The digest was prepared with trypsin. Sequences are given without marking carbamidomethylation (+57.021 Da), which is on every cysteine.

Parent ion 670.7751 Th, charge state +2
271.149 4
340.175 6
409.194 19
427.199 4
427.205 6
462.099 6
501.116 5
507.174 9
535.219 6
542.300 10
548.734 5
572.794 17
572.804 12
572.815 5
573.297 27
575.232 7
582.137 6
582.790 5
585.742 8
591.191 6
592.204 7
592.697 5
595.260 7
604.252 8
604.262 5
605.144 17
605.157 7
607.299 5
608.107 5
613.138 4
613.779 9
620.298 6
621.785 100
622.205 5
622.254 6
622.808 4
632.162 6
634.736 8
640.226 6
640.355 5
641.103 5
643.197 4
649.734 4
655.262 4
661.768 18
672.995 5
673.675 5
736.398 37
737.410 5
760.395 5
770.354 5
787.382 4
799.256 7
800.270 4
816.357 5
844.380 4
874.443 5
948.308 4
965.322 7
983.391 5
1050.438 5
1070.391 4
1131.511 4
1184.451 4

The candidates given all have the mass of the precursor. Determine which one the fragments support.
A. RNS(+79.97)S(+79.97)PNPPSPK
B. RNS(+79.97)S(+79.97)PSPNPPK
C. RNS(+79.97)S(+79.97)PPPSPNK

Candidate C. A count of matched b and y ions gives 5 for A, 5 for B and 7 for C.

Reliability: confident
Marked peaks:
542.30  y5
736.40  y7
1070.39  y9
1184.45  y10
271.15  b2
605.14  b4
799.26  b6
340.18  b3-H3PO4
507.17  b4-H3PO4
965.32  b8-H2O
548.73  b10-H3PO4++
621.79  precursor-H3PO4++
661.77  precursor-H2O++